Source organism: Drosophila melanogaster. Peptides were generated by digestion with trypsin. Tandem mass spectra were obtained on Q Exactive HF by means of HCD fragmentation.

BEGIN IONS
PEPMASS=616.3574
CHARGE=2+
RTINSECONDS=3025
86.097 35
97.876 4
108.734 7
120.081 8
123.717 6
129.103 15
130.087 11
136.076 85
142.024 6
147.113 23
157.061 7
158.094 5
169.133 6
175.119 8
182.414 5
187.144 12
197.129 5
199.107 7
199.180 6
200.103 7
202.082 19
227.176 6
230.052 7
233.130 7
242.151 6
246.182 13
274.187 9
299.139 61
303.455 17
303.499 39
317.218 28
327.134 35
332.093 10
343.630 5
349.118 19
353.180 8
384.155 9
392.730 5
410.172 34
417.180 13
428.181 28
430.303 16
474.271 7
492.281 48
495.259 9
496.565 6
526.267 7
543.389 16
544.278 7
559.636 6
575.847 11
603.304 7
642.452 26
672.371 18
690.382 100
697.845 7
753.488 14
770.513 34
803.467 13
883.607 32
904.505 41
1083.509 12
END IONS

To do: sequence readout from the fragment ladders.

Precursor m/z 616.3574, charge 2+, neutral mass 1230.700 Da.

Take water plus a proton (19.018) as the start and read the y series from the C-terminus:
y1 147.113: +128.095 = K
y2 246.182: +99.069 = V
y3 317.218: +71.036 = A
y4 430.303: +113.085 = L/I
y5 543.389: +113.086 = L/I
y6 642.452: +99.063 = V
y7 770.513: +128.061 = Q
y8 883.607: +113.094 = L/I
Last y -> MH+ (whole peptide): 348.10 = a stretch of undetermined residues

b-ion series, N-terminus onward, starting at 1.007 (a proton):
b2 202.082: +201.075 = possibly N + S
b3 349.118: +147.036 = M(+15.99)

What the steps support is <gap 201.075>M[Oxidation]LQVLLAVK; they leave the rest open. Any L could be I.

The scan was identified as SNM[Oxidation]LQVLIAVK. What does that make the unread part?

The gap of 201.075 is SN, calculated 201.075.
The peptide's calculated mass is 1230.701 Da.

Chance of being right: 99%
Ions assigned: 86.10 [imm. L/I] | 129.10 [y1-H2O] | 130.09 [y1-NH3] | 147.11 [y1] | 202.08 [b2] | 246.18 [y2] | 317.22 [y3] | 332.09 [b3-NH3] | 349.12 [b3] | 430.30 [y4] | 543.39 [y5] | 642.45 [y6] | 753.49 [y7-NH3] | 770.51 [y7] | 883.61 [y8]